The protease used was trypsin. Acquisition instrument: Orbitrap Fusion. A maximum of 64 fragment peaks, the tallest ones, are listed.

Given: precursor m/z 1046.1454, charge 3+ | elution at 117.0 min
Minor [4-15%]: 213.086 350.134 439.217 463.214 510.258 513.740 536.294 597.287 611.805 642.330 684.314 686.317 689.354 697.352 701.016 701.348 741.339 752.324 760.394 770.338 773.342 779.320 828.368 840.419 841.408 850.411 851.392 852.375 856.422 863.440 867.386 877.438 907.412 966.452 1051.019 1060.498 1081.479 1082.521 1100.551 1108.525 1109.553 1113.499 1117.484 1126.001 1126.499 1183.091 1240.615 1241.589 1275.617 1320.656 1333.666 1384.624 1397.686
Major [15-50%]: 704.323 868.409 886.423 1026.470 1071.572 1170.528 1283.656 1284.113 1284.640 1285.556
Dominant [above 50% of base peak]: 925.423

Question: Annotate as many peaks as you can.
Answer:
439.217: y3 +YEK
510.258: y4 +A
597.287: y5 +S
684.314: y6 +S
741.339: y7 +G
828.368: y8 +S
925.423: y9 +P
463.214: y9^2+
1026.470: y10 +T
513.740: y10^2+
1113.499: y11 +S
1170.528: y12 +G
1285.556: y13 +D
1384.624: y14 +V
1126.001: y22^2+
686.317: b7
773.342: b8 +S
886.423: b9 +L
1240.615: b13
907.412: y9-18
1117.484: y22-17^2+
868.409: b9-18
966.452: b10-17
350.134: int(FSD)
1126.499: y22^2+ iso1

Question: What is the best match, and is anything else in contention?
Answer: VSAQEGNSLPVSAFSDYVDGSTPSGSSAYEK
How sure: 99%

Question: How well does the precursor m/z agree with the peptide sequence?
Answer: Using the theoretical m/z of 1046.1458, one obtains an error of -0.4 ppm.

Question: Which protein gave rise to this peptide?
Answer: Pyruvate:ferredoxin (Flavodoxin) oxidoreductase (nifJ, A0ABV1D9L2, Enterocloster hominis), residues 649 to 679.